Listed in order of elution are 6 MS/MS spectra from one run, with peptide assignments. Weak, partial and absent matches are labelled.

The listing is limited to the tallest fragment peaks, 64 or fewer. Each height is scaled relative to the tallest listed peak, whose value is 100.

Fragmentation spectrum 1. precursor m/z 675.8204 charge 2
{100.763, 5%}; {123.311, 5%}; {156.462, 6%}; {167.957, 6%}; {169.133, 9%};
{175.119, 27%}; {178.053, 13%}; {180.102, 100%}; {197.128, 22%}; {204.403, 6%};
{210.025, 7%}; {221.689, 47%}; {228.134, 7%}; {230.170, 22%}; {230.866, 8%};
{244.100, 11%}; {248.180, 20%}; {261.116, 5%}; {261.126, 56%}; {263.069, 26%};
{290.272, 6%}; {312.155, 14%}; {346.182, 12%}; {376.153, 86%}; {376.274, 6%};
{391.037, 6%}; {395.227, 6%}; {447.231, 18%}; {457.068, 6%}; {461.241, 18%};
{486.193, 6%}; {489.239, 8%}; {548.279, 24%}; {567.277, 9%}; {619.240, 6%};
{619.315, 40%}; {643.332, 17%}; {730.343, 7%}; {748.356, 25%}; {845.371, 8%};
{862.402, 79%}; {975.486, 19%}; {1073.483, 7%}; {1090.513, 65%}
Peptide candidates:
1. IM[Oxidation]DINEATTGNR - very strong
Error: +1.3 ppm
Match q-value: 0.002
Ion assignments: 175.119 -> y1+, 197.128 -> b2-CH4SO+, 228.134 -> int IN, 261.126 -> b2+, 263.069 -> int M[Oxidation]D, 312.155 -> b3-CH4SO+, 346.182 -> y3+, 376.153 -> b3+, 447.231 -> y4+, 461.241 -> a4+, 489.239 -> b4+, 548.279 -> y5+, 619.315 -> y6+, 730.343 -> y7-H2O+, 748.356 -> y7+, 845.371 -> y8-NH3+, 862.402 -> y8+, 975.486 -> y9+, 1073.483 -> y10-NH3+, 1090.513 -> y10+

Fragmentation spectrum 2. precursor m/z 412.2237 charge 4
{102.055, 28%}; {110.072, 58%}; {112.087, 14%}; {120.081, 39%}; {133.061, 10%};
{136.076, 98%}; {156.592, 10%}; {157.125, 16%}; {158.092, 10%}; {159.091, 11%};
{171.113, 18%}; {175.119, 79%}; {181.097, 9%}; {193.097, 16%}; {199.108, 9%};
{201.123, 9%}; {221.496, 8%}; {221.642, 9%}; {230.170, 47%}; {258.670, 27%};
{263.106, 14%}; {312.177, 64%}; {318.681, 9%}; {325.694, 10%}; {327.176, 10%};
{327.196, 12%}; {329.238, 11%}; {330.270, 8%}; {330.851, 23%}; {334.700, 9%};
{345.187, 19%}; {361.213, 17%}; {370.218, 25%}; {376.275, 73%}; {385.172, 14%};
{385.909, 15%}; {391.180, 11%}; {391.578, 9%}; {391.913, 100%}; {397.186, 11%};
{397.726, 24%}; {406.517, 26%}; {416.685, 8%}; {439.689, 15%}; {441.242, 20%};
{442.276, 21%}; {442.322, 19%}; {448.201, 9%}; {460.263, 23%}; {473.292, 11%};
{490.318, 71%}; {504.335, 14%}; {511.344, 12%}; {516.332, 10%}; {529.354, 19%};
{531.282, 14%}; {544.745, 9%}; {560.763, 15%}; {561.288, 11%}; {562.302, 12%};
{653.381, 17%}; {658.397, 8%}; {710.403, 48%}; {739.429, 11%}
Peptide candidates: none found

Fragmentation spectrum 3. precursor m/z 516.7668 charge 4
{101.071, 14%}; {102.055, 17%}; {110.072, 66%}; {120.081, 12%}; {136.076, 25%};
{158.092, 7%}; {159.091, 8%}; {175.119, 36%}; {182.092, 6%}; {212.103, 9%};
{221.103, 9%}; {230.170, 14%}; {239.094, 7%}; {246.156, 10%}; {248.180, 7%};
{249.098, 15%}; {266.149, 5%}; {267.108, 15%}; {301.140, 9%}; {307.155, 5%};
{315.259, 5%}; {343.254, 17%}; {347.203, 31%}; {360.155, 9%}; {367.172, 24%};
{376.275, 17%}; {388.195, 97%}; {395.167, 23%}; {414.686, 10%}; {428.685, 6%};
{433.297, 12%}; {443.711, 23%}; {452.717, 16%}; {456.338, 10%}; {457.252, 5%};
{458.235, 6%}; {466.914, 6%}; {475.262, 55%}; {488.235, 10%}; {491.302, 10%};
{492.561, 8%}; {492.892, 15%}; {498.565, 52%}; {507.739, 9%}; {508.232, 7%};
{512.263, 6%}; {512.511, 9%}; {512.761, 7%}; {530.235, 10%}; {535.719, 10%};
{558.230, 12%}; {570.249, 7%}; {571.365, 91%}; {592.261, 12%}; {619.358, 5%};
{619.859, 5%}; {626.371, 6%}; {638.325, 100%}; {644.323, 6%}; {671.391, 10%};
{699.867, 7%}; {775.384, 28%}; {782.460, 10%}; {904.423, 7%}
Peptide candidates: no confident match

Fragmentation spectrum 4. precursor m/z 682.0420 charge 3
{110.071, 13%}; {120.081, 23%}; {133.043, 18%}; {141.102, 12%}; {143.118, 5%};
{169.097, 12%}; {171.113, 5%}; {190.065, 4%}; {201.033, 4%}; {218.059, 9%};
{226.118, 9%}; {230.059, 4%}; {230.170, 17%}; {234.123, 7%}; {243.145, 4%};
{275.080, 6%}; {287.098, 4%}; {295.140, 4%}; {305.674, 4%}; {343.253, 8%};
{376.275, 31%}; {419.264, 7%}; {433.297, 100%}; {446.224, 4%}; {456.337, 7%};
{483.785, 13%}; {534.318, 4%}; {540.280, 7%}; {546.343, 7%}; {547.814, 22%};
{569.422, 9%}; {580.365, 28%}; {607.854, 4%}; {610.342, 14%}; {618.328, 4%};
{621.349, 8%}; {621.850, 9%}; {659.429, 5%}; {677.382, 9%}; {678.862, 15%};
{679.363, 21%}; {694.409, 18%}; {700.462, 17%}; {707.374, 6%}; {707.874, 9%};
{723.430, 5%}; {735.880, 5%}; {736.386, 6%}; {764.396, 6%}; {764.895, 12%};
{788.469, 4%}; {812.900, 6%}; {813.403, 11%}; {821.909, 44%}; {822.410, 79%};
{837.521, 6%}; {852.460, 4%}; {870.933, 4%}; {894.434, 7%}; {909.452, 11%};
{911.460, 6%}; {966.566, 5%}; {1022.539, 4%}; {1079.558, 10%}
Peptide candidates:
1. [TMT6plex]-TTGEFSGIGIEISM[Oxidation]K[TMT6plex] - moderate
Ion assignments: 120.081 -> F immonium, 230.170 -> intact tag, 305.674 -> y3++, 376.275 -> y1+, 546.343 -> y3-CH4SO+, 610.342 -> y3+, 618.328 -> b4+, 659.429 -> y4-CH4SO+, 723.430 -> y4+, 788.469 -> y5-CH4SO+, 852.460 -> y5+, 909.452 -> b7+, 1022.539 -> b8+, 1079.558 -> b9+

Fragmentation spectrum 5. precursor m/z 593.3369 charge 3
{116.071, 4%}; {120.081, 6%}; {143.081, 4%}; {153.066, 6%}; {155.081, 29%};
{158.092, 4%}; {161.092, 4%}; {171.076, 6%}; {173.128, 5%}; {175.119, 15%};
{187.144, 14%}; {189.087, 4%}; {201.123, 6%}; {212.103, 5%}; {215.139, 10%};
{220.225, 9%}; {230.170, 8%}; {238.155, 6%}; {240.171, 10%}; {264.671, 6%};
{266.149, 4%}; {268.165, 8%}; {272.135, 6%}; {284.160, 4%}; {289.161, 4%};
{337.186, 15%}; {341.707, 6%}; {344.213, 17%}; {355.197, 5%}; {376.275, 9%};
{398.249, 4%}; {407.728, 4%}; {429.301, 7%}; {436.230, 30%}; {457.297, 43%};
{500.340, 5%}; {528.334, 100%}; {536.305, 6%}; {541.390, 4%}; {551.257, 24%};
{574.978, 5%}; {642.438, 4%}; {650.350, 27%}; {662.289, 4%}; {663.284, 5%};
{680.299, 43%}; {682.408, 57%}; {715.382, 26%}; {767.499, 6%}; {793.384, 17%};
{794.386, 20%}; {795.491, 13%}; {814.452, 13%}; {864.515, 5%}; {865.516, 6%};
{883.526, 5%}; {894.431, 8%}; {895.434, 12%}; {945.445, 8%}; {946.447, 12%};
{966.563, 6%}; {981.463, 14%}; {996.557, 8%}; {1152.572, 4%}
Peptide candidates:
1. [TMT6plex]-DVGVDVLSLGGC[Carbamidomethyl]K[TMT6plex] selected as M+1 - moderate
Ion assignments: 230.170 -> intact tag, 376.275 -> y1+, 536.305 -> y2+, 650.350 -> y4+, 715.382 -> b5+, 814.452 -> b6+, 996.557 -> b8-H2O+

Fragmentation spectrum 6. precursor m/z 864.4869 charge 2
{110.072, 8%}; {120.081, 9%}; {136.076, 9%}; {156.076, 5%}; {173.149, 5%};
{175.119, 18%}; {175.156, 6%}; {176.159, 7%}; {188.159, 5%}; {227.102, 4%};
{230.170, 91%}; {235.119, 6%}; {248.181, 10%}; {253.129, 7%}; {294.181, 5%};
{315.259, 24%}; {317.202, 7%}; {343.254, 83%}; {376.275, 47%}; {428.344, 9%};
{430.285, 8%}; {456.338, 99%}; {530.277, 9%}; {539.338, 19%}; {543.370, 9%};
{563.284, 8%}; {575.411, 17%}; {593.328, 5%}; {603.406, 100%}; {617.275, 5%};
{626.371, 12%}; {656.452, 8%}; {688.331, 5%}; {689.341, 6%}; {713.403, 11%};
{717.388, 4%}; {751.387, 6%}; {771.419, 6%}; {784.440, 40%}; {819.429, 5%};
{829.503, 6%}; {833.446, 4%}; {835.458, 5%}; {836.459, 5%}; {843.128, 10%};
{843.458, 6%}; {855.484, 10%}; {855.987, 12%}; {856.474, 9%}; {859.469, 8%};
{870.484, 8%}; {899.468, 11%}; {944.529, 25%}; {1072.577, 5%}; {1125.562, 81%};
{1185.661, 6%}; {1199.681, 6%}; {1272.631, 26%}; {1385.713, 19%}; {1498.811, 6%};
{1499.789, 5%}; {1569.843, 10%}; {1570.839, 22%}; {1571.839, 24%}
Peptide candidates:
1. [TMT6plex]-LLFPEDASSYK[TMT6plex] - very strong
Error: +2.6 ppm
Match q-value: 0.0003
Ion assignments: 120.081 -> F immonium, 136.076 -> Y immonium, 227.102 -> int PE, 230.170 -> intact tag, 315.259 -> a1+, 343.254 -> b1+, 376.275 -> y1+, 428.344 -> a2+, 456.338 -> b2+, 539.338 -> y2+, 563.284 -> y8++, 575.411 -> a3+, 603.406 -> b3+, 626.371 -> y3+, 713.403 -> y4+, 784.440 -> y5+, 829.503 -> b5+, 855.484 -> prec-H2O++, 855.987 -> prec-H2O++ 13C, 899.468 -> y6+, 944.529 -> b6+, 1125.562 -> y8+, 1272.631 -> y9+, 1385.713 -> y10+

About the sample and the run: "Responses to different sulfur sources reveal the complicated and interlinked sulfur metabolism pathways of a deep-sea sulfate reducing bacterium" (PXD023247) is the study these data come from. Sample origin: Oceanidesulfovibrio marinus. A sulfate-reducing bacterium isolated from deep-sea cold seep sediment was grown in sulfate-reducing medium with different added sulfur sources (sulfate, thiosulfate, sulfite, sulfide) or incubated in situ at a cold seep versus the laboratory, and its proteome was compared by TMT-labelled quantitative proteomics. The runs are high-pH reverse-phase fractions of a pooled TMT-labelled peptide mixture. The sample: run type: fraction series; strain: CS1; material: cells. The protease here was trypsin. Precursors were fragmented using HCD; instrument: Q Exactive Plus.